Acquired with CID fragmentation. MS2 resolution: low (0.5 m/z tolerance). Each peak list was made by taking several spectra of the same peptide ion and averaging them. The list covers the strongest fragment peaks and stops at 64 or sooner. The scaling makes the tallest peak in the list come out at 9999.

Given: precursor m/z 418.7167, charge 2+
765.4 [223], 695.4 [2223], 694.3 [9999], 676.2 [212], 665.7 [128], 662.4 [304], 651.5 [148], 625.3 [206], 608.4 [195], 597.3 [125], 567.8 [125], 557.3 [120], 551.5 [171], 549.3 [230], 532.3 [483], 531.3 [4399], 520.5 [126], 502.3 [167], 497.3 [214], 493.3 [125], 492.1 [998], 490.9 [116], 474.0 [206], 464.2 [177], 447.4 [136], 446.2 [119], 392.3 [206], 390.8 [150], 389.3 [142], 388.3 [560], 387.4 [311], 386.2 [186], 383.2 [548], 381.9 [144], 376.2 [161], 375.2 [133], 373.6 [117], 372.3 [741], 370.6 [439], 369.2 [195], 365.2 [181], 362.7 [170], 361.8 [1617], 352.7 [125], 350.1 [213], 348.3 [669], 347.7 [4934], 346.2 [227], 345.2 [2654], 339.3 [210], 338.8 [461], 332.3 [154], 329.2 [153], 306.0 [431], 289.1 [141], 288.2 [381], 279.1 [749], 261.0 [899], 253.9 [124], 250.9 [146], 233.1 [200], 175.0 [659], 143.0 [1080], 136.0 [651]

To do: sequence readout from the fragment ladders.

Neutral mass 835.419 Da (precursor m/z 418.7167, 2+).

y-ion series, C-terminus onward, starting at 19.018 (water plus a proton):
y1 175.0: +156.0 = R
y3 345.2: +170.2 = a gap (could be A + V, or G + L/I, in either order)
y(n) 531.3: +186.1 = a gap (could be W, or A + D, or E + G, or S + V, in either order)
y(n) 694.3: +163.0 = Y
y(n) 765.4: +71.1 = A
The gap from the last y ion to the whole peptide (MH+) is 71.0, which corresponds to A

b-ion series, N-terminus onward, starting at 1.007 (a proton):
b2 143.0: +142.0 = tentatively A + A
b3 306.0: +163.0 = Y
b(n) 492.1: +186.1 = a gap (could be W, or A + D, or E + G, or S + V, in either order)
b(n) 549.3: +57.2 = G
b(n) 662.4: +113.1 = L/I
MH+ minus water minus the last b ion: 156.0 = R

These singly charged ions give only part of the sequence: AAY[186.1 Da]GLR. L is written for L/I.

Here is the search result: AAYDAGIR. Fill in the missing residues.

DA accounts for the 186.1 gap (calc. 186.064).
Total: 835.419 Da calculated, 835.419 Da from the precursor.

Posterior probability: 0.95
Peak assignments: 175.0: y1 +R; 345.2: y3 +GI; 531.3: y5 +DA; 694.3: y6 +Y; 347.7: y6^2+; 765.4: y7 +A; 383.2: y7^2+; 143.0: b2 +AA; 306.0: b3 +Y; 492.1: b5 +DA; 549.3: b6 +G; 662.4: b7 +I; 676.2: y6-H2O; 136.0: imm. Y; 493.3: b5 M+1; 532.3: y5 M+1; 695.4: y6 M+1